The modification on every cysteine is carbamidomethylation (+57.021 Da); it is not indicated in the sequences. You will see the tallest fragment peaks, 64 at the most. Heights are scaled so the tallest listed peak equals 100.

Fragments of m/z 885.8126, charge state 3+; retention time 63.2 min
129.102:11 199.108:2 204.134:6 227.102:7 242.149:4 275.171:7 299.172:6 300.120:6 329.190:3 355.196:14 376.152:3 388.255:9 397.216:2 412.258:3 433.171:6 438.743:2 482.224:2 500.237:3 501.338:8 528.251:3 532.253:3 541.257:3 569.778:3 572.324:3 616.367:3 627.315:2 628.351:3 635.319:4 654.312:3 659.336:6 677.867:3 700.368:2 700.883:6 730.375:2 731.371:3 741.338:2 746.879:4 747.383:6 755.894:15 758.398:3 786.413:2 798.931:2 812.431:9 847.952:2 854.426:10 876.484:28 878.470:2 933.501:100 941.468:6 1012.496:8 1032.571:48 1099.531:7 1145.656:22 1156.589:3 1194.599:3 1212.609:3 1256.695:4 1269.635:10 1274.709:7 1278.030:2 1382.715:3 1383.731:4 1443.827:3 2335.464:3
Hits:
* PEKPSDSLSASLGLQLVGPYDILAGK: 0.99
PTMs: none | Bond coverage: 20 of 25 | Protein match: Histone PARylation factor 1 (HPF1, Q9NWY4) | Residues: 65-90 | Taxon: Homo sapiens | Observed mass: 2654.416 Da
Peak assignments: [(129.102, "y1-H2O"), (199.108, "a2"), (204.134, "y2"), (227.102, "b2"), (242.149, "LQ internal"), (275.171, "y3"), (299.172, "GLQ internal"), (300.120, "PSD internal"), (355.196, "b3"), (376.152, "PYD internal"), (388.255, "y4"), (412.258, "LGLQ internal"), (433.171, "GPYD internal"), (438.743, "y8++"), (500.237, "PSDSL internal"), (501.338, "y5"), (541.257, "b11-H2O++"), (616.367, "y6"), (628.351, "y12-H2O++"), (635.319, "b13++"), (654.312, "b6"), (741.338, "b7"), (746.879, "b15-H2O++"), (747.383, "b15-NH3++"), (755.894, "b15++"), (812.431, "b16++"), (854.426, "b8"), (876.484, "y8"), (933.501, "y9"), (941.468, "b9"), (1012.496, "b10"), (1032.571, "y10"), (1099.531, "b11"), (1145.656, "y11"), (1194.599, "b12-H2O"), (1212.609, "b12"), (1256.695, "y12-NH3"), (1269.635, "b13"), (1382.715, "b14"), (1383.731, "b14 isotope"), (1443.827, "y14")]

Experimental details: The sample analysed here came from Homo sapiens. MS/MS fragmentation: HCD.